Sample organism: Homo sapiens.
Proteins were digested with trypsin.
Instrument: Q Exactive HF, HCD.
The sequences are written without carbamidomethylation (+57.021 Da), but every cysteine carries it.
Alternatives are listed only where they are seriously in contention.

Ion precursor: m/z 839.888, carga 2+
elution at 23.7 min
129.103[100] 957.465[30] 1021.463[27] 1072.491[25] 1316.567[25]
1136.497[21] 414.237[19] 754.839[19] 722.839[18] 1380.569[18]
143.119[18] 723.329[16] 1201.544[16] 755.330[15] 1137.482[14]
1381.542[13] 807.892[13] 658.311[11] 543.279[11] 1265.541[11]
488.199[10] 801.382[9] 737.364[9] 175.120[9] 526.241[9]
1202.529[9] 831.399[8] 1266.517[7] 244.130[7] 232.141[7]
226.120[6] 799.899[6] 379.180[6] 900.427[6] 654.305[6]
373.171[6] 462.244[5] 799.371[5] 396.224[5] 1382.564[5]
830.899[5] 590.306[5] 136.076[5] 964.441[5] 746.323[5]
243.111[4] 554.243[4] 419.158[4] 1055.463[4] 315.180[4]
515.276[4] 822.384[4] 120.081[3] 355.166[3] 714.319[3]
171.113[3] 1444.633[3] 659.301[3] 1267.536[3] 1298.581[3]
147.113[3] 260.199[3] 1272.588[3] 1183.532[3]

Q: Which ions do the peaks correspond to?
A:
m/z 120.081: imm(F)
m/z 136.076: imm(Y)
m/z 143.119: a2
m/z 171.113: b2
m/z 175.120: y1
m/z 232.141: y2
m/z 315.180: y3-CH4SO
m/z 355.166: int KDE-H2O
m/z 373.171: int KDE
m/z 379.180: y3
m/z 396.224: b4-H2O
m/z 414.237: b4
m/z 488.199: int KDED
m/z 526.241: y4
m/z 543.279: b5
m/z 590.306: y5-CH4SO
m/z 654.305: y5
m/z 658.311: b6
m/z 746.323: y12-NH3 2+
m/z 754.839: y12 2+
m/z 801.382: y6
m/z 807.892: precursor-CH4SO 2+
m/z 957.465: y8-CH4SO
m/z 964.441: y7
m/z 1021.463: y8
m/z 1072.491: y9-CH4SO
m/z 1136.497: y9
m/z 1265.541: y10
m/z 1316.567: y11-CH4SO
m/z 1380.569: y11

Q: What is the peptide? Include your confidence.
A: GIKDEDGYFQFM[+15.9949]GR (high)

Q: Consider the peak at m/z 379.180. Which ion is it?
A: m/z 379.180, ion y3, the last 3 residues (MGR), charge 1+.

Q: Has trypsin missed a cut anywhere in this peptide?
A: Yes, 1: after K3.